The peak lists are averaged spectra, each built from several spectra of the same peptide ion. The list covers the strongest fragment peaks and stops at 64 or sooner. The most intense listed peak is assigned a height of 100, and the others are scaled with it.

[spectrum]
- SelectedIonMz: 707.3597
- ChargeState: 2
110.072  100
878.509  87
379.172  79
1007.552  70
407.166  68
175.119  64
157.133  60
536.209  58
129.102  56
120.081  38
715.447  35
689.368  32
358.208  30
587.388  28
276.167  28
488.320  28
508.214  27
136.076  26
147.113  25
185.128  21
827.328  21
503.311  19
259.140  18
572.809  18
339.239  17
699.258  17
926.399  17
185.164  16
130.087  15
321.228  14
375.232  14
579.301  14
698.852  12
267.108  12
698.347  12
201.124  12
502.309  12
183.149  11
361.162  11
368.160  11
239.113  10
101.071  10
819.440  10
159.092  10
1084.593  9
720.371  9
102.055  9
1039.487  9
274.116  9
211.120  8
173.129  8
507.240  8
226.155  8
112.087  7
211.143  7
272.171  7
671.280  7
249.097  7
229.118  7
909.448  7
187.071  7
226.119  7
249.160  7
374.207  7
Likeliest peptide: Q(pyro)GTHEYQVLVTR [secure, 99%]
Mods: cyclisation to pyroglutamate on Q1 | Cleavages seen: 9 of 11 | Protein: Phenylacetic acid degradation protein PaaY (paaY, P77181) | Position in protein: 154-165 | Stretches of unproven order: Q1-T3
Peaks accounted for: [(101.07, "imm Q"), (102.06, "imm E"), (110.07, "imm H"), (112.09, "imm R-NH3"), (136.08, "imm Y"), (173.13, "int(VT-CO)"), (175.12, "y1"), (201.12, "int(VT)"), (211.12, "int(TH-CO)"), (239.11, "int(TH)"), (249.10, "int(HE-H2O)"), (259.14, "y2-NH3"), (267.11, "int(HE)"), (276.17, "y2"), (358.21, "y3-NH3"), (368.16, "int(THE)"), (375.23, "y3"), (379.17, "a4"), (407.17, "b4"), (488.32, "y4"), (508.21, "a5"), (536.21, "b5"), (572.81, "y9^2+"), (587.39, "y5"), (698.35, "precursor-H2O^2+"), (698.85, "precursor-NH3^2+"), (715.45, "y6"), (827.33, "b7"), (878.51, "y7"), (926.40, "b8"), (1007.55, "y8"), (1039.49, "b9")]

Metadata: The specimen is from Escherichia coli. Fragmentation was carried out by HCD.